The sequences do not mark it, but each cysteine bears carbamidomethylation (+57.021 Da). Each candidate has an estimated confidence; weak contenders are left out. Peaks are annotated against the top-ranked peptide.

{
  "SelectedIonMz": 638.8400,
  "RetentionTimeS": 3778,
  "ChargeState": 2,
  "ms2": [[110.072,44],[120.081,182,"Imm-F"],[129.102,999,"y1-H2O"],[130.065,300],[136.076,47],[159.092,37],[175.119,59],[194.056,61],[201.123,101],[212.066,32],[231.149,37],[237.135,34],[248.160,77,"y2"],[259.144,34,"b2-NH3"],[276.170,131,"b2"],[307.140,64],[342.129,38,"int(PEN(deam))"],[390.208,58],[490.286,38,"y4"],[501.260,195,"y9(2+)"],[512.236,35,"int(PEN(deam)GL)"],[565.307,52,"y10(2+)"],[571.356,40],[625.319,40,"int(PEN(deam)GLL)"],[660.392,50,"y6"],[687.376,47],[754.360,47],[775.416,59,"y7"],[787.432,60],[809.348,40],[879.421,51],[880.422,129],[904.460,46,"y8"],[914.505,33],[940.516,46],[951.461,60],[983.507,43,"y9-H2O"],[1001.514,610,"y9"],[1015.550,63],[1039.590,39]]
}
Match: FKPEN(deam)GLLETK [secure, 99%]
Monoisotopic mass: 1275.6711 Da | Protein: Vitamin K-dependent protein S (PROS1, P07225) | Neutral mass: 1275.665 Da

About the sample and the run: Source organism: Homo sapiens. Sample details: extract: depleted plasma, basic reversed-phase peptide fraction; fraction: 5. The experiment used HCD for fragmentation.